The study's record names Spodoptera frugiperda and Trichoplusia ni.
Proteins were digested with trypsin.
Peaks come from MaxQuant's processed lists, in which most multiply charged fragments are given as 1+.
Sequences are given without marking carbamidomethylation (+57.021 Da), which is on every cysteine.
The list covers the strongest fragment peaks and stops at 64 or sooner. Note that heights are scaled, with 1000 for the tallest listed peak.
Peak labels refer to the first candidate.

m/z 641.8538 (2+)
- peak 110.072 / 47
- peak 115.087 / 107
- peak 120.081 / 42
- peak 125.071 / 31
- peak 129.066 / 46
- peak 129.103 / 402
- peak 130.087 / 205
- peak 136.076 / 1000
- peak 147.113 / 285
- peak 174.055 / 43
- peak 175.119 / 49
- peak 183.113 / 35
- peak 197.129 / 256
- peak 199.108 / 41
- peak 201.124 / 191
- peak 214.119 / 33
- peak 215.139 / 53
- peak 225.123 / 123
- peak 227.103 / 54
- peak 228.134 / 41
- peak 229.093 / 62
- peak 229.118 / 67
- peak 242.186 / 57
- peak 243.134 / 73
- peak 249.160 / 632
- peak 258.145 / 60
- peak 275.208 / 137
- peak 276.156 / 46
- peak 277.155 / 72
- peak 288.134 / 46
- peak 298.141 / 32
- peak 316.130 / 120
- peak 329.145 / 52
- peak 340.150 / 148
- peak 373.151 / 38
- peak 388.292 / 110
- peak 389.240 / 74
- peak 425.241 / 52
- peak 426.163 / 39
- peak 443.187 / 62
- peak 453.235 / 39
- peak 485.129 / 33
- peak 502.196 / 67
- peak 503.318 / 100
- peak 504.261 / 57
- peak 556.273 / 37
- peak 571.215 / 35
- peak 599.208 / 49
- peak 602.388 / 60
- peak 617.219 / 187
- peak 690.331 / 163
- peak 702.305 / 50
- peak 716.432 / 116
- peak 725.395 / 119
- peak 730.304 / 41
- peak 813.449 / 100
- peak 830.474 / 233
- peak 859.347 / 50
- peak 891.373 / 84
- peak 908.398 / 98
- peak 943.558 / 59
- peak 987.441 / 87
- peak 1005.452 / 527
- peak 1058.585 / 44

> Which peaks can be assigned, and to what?
147.113 y1
275.208 y2
388.292 y3
503.318 y4
602.388 y5
716.432 y6
830.474 y7
943.558 y8
1058.585 y9
225.123 b2
340.150 b3
453.235 b4
129.103 y1-H2O
130.087 y1-NH3
813.449 y7-NH3
197.129 a2
425.241 a4
329.145 int(NVD)
443.187 int(NNVD)

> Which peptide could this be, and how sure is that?
[Gln->pyro-Glu]-QIDLNNVDLKK, probability 0.99